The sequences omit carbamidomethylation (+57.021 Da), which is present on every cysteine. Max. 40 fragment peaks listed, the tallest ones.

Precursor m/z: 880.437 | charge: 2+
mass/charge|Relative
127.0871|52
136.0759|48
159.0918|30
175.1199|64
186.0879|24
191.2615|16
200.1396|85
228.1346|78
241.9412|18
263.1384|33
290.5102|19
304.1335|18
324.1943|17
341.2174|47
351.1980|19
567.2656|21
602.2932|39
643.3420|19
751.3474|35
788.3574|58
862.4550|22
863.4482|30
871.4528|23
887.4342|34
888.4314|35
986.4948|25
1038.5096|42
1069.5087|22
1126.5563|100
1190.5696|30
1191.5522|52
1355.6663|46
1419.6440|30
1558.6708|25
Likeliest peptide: NLLTQGM[Oxidation]VVADTYYR (high)
Monoisotopic mass: 1758.8611 Da | Share of listed intensity explained: 64% | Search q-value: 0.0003 | Observed mass: 1758.859 Da
Labelled peaks: 136.08 immonium Y, 175.12 y1, 186.09 int QG, 200.14 a2, 228.13 b2, 304.13 int GM[Oxidation]V, 324.19 b3-NH3, 341.22 b3, 567.27 y9 2+, 602.29 y4, 788.36 y6, 887.43 y7, 888.43 y7 isotope, 986.49 y8, 1126.56 y10-CH4SO, 1190.57 y10, 1355.67 y12-CH4SO, 1419.64 y12

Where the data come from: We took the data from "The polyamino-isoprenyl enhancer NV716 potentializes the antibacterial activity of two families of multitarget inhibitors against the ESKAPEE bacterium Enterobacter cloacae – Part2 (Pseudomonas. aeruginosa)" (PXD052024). The sample is from Pseudomonas aeruginosa BWHPSA046. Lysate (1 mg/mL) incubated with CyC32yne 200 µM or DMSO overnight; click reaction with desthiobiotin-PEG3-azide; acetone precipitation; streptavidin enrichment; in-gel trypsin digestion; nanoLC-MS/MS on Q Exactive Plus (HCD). Sample conditions: strain: PAO1; material: total cell lysate; extract: streptavidin enrichment of desthiobiotin-clicked proteins. The protease used was trypsin. MS instrument: Q Exactive Plus. The software merged each recognised isotope cluster into one peak at charge 1.